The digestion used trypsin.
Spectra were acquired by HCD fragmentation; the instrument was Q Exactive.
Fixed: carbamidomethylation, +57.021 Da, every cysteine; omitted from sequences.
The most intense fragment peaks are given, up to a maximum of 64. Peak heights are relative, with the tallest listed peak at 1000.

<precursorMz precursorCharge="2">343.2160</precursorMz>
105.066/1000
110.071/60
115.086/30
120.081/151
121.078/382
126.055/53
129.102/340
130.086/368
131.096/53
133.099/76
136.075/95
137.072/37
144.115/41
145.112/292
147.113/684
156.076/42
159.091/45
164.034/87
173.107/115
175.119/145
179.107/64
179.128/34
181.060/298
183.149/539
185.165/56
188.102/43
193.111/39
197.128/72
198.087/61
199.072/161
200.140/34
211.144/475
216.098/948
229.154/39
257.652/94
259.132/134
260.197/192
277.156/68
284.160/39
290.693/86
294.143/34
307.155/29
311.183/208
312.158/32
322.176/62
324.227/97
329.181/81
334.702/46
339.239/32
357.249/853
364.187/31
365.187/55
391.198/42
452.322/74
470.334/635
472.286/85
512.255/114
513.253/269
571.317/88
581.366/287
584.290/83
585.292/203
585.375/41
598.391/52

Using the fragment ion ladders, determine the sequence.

The precursor ion at m/z 343.2160 carries charge 2+, so its neutral mass is 684.417 Da.

y series read C-terminus first; origin at water plus a proton (19.018):
y1 147.113: +128.095 = K
y2 260.197: +113.084 = L/I
y3 357.249: +97.052 = P
y4 470.334: +113.085 = L/I
y? 598.391: +128.057 = a gap consistent with Q, or A + G
Last y -> MH+ (whole peptide): 87.03 = S

Here is the b series, read from the N-terminus and starting from a proton (1.007):
b? 216.098: +215.091 = a gap consistent with N + T, or Q + S
b? 329.181: +113.083 = L/I
Beyond the last b ion, up to the whole peptide (MH+, less water): 338.23 = an unresolved gap

Together the steps give S[128.057 Da]LPLK, with each open stretch written as its mass. L = Leu or Ile.

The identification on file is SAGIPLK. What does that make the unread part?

128.057 = AG (calculated 128.059)
Its calculated mass is 684.417 Da, and the precursor gives 684.417.

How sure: secure
Fragment ions: 129.102 is y1-H2O, 130.086 is y1-NH3, 147.113 is y1, 188.102 is a3, 198.087 is b3-H2O, 216.098 is b3, 260.197 is y2, 324.227 is int. IPL, 329.181 is b4, 334.702 is precursor-NH3++, 339.239 is y3-H2O, 357.249 is y3, 452.322 is y4-H2O, 470.334 is y4, 581.366 is y6-NH3, 598.391 is y6